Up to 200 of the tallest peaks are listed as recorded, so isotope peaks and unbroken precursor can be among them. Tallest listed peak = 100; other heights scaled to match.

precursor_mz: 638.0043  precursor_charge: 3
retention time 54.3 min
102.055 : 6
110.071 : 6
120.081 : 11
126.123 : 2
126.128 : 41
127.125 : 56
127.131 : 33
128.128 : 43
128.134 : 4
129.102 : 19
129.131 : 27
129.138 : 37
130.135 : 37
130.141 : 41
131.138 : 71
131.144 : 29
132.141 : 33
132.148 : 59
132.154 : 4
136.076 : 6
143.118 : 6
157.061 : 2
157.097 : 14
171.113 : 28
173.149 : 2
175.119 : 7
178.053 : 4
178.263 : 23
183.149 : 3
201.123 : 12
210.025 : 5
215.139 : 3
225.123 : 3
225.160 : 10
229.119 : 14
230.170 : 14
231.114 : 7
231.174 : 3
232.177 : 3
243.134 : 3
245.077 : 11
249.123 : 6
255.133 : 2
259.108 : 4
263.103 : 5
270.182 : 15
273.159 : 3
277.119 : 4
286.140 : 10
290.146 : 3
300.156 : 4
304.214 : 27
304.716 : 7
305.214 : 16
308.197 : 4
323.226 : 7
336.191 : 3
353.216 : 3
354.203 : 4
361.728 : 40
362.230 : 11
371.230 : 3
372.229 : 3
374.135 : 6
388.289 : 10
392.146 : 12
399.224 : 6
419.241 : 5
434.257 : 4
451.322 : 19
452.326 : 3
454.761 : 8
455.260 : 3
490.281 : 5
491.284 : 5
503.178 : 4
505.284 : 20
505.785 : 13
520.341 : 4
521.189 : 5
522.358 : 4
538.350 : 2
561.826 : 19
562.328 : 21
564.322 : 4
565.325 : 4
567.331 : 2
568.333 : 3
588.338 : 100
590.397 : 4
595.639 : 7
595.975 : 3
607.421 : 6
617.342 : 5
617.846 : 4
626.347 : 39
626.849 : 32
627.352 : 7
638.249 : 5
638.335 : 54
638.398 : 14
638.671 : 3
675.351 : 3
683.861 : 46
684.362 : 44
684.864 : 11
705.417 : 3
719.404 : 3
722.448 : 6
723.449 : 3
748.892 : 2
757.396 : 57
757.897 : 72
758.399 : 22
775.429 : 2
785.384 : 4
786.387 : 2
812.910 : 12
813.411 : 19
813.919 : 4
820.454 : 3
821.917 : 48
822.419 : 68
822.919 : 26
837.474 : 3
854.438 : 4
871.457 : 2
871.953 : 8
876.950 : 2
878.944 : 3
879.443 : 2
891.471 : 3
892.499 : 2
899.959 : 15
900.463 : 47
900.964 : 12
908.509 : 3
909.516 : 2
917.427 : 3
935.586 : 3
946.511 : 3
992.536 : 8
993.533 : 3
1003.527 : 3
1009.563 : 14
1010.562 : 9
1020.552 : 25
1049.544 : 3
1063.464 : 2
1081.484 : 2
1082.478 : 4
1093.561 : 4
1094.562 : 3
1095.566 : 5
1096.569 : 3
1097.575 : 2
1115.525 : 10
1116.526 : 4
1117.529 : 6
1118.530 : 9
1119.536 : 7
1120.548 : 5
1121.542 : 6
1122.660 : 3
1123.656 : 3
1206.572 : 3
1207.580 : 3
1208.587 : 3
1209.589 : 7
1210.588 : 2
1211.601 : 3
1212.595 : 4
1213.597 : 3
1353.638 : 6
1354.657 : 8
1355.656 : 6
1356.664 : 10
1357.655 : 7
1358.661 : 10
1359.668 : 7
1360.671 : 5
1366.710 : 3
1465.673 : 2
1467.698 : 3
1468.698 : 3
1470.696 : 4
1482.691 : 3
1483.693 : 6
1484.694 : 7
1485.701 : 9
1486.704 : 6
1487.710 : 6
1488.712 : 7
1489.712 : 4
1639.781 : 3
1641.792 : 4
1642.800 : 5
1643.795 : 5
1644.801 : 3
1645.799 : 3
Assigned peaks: 102.055 is imm E, 120.081 is imm F, 126.123 is reporter, 126.128 is reporter, 127.125 is reporter, 127.131 is reporter, 128.128 is reporter, 128.134 is reporter, 129.131 is reporter, 129.138 is reporter, 130.135 is reporter, 130.141 is reporter, 131.138 is reporter, 131.144 is reporter, 132.141 is reporter, 132.148 is reporter, 132.154 is reporter, 143.118 is a2, 171.113 is b2, 270.182 is b3, 286.140 is GVE internal, 304.214 is y2^2, 304.716 is y2^2 13C, 305.214 is whole tag, 353.216 is y3-NH3^2, 361.728 is y3^2, 362.230 is y3^2 13C, 371.230 is a4, 374.135 is EFD-H2O internal, 392.146 is EFD internal, 399.224 is b4, 419.241 is y4^2, 451.322 is y1, 452.326 is y1 13C, 454.761 is y5^2, 455.260 is y5^2 13C, 505.284 is y6^2, 505.785 is y6^2 13C, 521.189 is EFDE internal, 561.826 is y7^2, 562.328 is y7^2 13C, 590.397 is y2-NH3, 607.421 is y2, 617.342 is y8-H2O^2, 617.846 is y8-H2O^2 13C, 626.347 is y8^2, 626.849 is y8^2 13C, 627.352 is y8^2 13C2, 675.351 is y9-NH3^2, 683.861 is y9^2, 684.362 is y9^2 13C, 684.864 is y9^2 13C2, 705.417 is y3-NH3, 722.448 is y3, 723.449 is y3 13C, 757.396 is y10^2, 757.897 is y10^2 13C, 758.399 is y10^2 13C2, 812.910 is y11-H2O^2, 813.411 is y11-NH3^2, 813.919 is y11-NH3^2 13C, 820.454 is y4-NH3, 821.917 is y11^2, 822.419 is y11^2 13C, 822.919 is y11^2 13C2, 837.474 is y4, 871.457 is y12^2, 899.959 is y13^2, 908.509 is y5, 909.516 is y5 13C, 992.536 is y6-NH3, 993.533 is y6-NH3 13C, 1009.563 is y6, 1010.562 is y6 13C, 1366.710 is y9
Assignment: LGVEFDEITADDRK[TMTpro]
Confidence in the match: 99%
PTMs: a TMTpro tag on K14 | Theoretical neutral mass: 1910.9910 Da | Intensity explained: 63% | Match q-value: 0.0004 | Protein match: Fatty acid-binding protein, adipocyte (Fabp4, P04117) | Location: 67-80 | Precursor neutral mass: 1910.991 Da | Order not fixed by the main ion series: none

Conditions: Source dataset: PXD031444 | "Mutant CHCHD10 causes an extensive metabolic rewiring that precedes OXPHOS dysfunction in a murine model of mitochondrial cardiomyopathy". Sampled organism(s): Mus musculus. enzyme=trypsin. Acquired on Orbitrap Fusion Lumos with HCD.